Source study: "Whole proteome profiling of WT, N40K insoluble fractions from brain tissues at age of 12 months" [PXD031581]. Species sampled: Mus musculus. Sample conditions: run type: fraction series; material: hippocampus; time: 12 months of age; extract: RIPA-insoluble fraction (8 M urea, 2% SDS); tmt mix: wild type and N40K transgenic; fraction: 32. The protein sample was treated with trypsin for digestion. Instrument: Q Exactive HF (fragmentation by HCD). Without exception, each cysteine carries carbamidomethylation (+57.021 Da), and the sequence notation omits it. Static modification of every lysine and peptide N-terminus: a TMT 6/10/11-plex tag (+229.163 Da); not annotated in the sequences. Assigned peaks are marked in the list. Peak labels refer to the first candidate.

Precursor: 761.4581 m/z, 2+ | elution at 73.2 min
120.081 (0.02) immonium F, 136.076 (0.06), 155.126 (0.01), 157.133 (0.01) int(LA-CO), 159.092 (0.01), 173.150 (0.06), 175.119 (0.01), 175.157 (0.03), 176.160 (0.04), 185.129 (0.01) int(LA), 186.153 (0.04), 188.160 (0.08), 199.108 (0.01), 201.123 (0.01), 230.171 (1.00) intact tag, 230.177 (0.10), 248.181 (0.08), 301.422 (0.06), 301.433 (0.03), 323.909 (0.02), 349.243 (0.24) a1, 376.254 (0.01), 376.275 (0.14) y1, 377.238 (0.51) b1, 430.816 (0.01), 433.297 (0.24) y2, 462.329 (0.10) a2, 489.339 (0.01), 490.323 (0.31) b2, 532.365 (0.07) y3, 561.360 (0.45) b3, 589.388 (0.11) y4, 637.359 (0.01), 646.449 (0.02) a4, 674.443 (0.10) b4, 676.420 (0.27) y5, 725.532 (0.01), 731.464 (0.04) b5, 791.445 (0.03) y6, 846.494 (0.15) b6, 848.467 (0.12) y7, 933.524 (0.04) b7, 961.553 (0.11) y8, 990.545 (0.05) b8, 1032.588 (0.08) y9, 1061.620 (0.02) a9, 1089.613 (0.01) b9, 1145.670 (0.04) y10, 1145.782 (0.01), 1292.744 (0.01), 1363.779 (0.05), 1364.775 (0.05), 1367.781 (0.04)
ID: FLALGDSGVGK - 99%
Chemical formula: C64[13C]8H118N14[15N]2O19; Monoisotopic mass: 1520.8968 Da; Mass error: +3.2 ppm; Bonds covered: 10 of 10; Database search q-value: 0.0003; Species: Mus musculus; Observed mass: 1520.902 Da; Order not fixed by the main ion series: none